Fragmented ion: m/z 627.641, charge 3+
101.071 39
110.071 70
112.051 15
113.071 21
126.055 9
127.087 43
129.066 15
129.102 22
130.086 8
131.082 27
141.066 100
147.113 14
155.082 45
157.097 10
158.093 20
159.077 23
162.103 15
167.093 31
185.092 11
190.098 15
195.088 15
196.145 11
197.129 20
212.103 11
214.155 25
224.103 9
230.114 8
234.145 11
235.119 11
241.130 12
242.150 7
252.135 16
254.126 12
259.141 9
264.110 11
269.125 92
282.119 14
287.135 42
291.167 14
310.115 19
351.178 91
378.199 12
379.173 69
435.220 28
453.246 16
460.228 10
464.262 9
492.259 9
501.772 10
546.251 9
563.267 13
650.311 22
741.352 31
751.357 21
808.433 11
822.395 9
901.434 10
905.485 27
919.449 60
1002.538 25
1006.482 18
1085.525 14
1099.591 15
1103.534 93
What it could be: {"GTQLPSGHPSPATSQGSGSK": "firm"}
Modified residues: none
Formula: C77H125N25O30
Theoretical neutral mass: 1879.9024 Da
Bond coverage: 14 of 19
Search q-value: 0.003
Protein: 5-aminolevulinate synthase, non-specific, mitochondrial (Alas1, Q8VC19)
Protein's organism: Mus musculus
Precursor neutral mass: 1879.901 Da
Identified fragments:
y1	147.113
y2	234.145
y3	291.167
y4	378.199
y5	435.220
y7	650.311
y8	751.357
y9	822.395
y10	919.449
y10²⁺	460.228
y11	1006.482
y12	1103.534
y16²⁺	741.352
b2	159.077
b3	287.135
y1-H2O	129.102
y1-NH3	130.086
y6-NH3	546.251
y10-H2O	901.434
y12-H2O	1085.525
b2-H2O	141.066
b3-H2O	269.125
a2	131.082
a3	259.141
int PS-CO	157.097
int GH-CO	167.093
int PS	185.092
int GH	195.088
int TQ-H2O	212.103
int QL-CO	214.155
int TQ	230.114
int HP	235.119
int QL	242.150
int SGH-H2O	264.110
int SGH	282.119
int PSGH	379.173
imm Q	101.071
imm H	110.071

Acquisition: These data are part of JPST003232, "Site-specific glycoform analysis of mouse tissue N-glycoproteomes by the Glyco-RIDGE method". Species: Mus musculus. Experimental condition: material: liver. Peptides were generated by digestion with trypsin. Recorded on LTQ Orbitrap Velos.